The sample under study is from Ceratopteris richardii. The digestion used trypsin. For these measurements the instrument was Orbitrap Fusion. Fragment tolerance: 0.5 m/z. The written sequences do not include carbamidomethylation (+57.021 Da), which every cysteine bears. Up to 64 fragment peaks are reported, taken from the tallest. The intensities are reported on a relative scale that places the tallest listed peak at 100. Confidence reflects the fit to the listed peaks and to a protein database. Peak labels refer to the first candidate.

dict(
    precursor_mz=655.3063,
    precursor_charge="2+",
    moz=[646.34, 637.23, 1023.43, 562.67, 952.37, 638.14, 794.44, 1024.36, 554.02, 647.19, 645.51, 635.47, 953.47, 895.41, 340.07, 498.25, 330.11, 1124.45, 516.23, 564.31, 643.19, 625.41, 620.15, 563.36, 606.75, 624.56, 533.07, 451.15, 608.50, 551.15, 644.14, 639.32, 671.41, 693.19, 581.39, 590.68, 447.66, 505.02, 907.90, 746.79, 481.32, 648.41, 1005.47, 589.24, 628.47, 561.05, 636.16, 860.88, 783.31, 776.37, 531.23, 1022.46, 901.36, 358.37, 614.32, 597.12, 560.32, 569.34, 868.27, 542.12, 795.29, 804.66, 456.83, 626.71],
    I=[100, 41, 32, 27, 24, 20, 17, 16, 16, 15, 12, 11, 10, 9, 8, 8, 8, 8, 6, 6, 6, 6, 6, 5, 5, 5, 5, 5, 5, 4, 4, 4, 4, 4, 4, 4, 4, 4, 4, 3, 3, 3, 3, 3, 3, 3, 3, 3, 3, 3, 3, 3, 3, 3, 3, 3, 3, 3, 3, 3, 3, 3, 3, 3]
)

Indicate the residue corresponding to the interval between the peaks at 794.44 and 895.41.
The residue matching the gap of 100.97 is threonine (T), residue mass 101.05.

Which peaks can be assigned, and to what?
564.31 y4+, 794.44 y6+ +TE, 895.41 y7+ +T, 952.37 y8+ +G, 1023.43 y9+ +A, 1124.45 y10+ +T, 562.67 y10++, 516.23 b6+, 1022.46 b10+, 776.37 y6-H2O+, 554.02 y10-H2O++, 340.07 b4-H2O+, 498.25 b6-H2O+, 330.11 a4+, 646.34 precursor-H2O++, 795.29 y6+ 13C, 953.47 y8+ 13C, 1024.36 y9+ 13C

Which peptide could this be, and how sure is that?
- NATAGTTEEM[+15.9949]LR (confident)

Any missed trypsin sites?
None were missed.

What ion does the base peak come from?
m/z 646.34 corresponds to precursor-H2O++, i.e. the whole peptide after loss of water.

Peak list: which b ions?
b6 and b10.

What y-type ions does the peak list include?
y4, y6, y7, y8, y9 and y10.